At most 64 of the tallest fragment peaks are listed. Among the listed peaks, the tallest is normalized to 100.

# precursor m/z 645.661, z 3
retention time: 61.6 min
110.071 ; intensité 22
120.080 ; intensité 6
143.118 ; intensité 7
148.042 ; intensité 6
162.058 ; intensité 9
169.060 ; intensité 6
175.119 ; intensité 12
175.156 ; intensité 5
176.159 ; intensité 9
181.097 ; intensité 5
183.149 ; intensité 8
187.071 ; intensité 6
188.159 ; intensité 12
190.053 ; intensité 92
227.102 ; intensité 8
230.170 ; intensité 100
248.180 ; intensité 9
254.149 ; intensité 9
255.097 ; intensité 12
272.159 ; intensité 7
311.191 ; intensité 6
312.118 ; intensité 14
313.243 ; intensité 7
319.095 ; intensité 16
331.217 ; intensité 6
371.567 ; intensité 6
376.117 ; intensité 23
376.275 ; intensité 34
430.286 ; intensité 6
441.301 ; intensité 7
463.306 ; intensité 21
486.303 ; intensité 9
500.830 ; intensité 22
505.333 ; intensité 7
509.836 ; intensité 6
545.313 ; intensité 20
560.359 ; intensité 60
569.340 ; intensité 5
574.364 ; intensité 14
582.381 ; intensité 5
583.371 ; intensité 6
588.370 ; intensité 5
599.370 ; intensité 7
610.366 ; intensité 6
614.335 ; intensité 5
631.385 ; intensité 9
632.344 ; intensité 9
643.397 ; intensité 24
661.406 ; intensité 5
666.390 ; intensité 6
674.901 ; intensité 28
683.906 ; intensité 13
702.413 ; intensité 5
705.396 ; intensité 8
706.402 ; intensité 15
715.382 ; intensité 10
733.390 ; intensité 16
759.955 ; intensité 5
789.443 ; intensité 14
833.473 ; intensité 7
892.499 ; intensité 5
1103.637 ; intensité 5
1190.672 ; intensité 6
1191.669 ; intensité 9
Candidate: (+42.01)-M(+15.99)EGISNFK(+229.16)T(+79.97)PSK(+229.16) (confidence 0.85) / (+42.01)-M(+15.99)EGIS(+79.97)NFK(+229.16)TPSK(+229.16) (confidence 0.15)
PTMs: acetylation on the N-terminus, oxidation on M1, a TMT 6/10/11-plex tag on K8, phosphorylation on T9 and a TMT 6/10/11-plex tag on K12
Explained intensity: 60%
Bond coverage: 6 of 11
Source protein: Lymphokine-activated killer T-cell-originated protein kinase (PBK, Q96KB5)
Protein positions: 1-12
Precursor neutral mass: 1933.961 Da
Residues the ladder does not order: I4-T9
Peak assignments (top candidate):
- immonium F, 120.08
- a_1, 162.06
- int. EG-H2O, 169.06
- int. EG, 187.07
- b_1, 190.05
- tag ion, 230.17
- b_2-CH4SO, 255.10
- b_3-CH4SO, 312.12
- b_2, 319.10
- b_3, 376.12
- y_1, 376.28
- y_2, 463.31
- y_5-H3PO4(2+), 500.83
- int. FK(+229.16), 505.33
- y_3, 560.36
- y_6-H3PO4(2+), 574.36
- y_7-H3PO4(2+), 631.39
- y_4-H3PO4, 643.40
- y_8-H3PO4(2+), 674.90
- y_8-NH3(2+), 715.38
- y_10-H3PO4(2+), 759.96

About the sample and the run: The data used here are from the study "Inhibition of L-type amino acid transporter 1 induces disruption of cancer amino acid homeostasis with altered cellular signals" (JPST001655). Sample origin: Homo sapiens. Experimental condition: material: biliary tract cancer cells; strain: KKU-100; time: 30 min; extract: Fe(III)-IMAC phosphopeptide enrichment. Proteins were subjected to digestion with trypsin. Spectrometer: Q Exactive.